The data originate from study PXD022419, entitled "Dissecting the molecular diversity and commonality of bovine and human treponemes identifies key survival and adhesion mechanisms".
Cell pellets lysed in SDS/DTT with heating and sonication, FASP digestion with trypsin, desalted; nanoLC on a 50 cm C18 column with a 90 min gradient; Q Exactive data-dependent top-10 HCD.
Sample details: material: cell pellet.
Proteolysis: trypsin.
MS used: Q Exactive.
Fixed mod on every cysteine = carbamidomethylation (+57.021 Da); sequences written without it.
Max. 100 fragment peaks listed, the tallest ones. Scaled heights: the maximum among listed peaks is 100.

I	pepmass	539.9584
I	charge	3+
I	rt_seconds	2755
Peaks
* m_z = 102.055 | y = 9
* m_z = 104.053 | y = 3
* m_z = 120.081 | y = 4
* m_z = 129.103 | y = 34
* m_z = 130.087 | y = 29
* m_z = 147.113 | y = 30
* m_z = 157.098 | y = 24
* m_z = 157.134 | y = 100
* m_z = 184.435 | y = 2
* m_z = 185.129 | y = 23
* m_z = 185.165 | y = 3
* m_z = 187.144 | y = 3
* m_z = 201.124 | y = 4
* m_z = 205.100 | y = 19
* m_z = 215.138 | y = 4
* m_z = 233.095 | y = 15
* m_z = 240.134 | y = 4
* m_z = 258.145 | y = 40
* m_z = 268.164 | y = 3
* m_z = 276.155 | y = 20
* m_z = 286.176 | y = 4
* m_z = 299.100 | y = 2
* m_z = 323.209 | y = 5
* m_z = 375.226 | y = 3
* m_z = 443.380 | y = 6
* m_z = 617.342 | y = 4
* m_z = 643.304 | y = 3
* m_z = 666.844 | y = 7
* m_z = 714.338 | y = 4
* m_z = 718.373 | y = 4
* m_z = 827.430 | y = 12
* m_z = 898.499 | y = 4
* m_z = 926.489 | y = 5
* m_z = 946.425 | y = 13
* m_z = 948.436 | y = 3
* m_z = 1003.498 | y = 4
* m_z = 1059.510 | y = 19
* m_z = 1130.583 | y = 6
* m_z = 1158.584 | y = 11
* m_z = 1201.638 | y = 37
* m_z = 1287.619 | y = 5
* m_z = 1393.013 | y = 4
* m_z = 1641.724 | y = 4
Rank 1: ALTMALDREELVEK
Chance of being right: 0.99
Next best: -
Modified residues: none; Formula: C69H120N18O24S; Calculated mass: 1616.8444 Da; Mass error: +5.6 ppm; Bond coverage: 8 of 13; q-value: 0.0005; Measured neutral mass: 1616.853 Da
Peak annotations: 102.055 (immonium E); 104.053 (immonium M); 129.103 (y1-18); 130.087 (y1-17); 147.113 (y1); 157.134 (a2); 185.129 (b2); 187.144 (LT-28 internal); 205.100 (TM-28 internal); 215.138 (LT internal); 233.095 (TM internal); 258.145 (y2-18); 268.164 (b3-18); 276.155 (y2); 286.176 (b3); 375.226 (y3); 617.342 (y5); 666.844 (y11(2+)); 1130.583 (y9); 1201.638 (y10)